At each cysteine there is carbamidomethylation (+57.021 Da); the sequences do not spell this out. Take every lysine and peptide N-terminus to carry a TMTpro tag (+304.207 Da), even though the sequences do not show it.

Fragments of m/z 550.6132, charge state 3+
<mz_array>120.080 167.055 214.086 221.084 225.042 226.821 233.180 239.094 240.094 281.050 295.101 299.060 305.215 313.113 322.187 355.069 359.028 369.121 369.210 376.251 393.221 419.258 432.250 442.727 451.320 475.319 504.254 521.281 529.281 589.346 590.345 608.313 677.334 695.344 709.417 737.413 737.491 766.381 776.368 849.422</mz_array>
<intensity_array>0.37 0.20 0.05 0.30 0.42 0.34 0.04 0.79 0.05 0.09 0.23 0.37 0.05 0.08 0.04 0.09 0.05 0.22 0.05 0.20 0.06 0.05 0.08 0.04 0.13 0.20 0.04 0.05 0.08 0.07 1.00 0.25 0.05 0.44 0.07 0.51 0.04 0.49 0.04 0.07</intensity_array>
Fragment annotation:
ion	m/z
y2	322.187
y3	393.221
y4	521.281
y5	608.313
y6	695.344
y7	766.381
b1	376.251
b2	475.319
b3	590.345
b4	737.413
y4-NH3	504.254
y6-H2O	677.334
y8-CH4SO	849.422
a4	709.417
p-CH4SO 3+	529.281
imm F	120.080
cleaved tag	305.215
Peptide: AVDFM(+15.99)ASSQAFR (very strong, 99%)
Mods: oxidation on M5
Calculated mass: 1648.8204 Da
Precursor error: -1.6 ppm
Cleavages seen: 10 of 11
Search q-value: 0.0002
Precursor neutral mass: 1648.818 Da

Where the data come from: Peptides were generated by digestion with trypsin. Acquisition instrument: Orbitrap Fusion Lumos.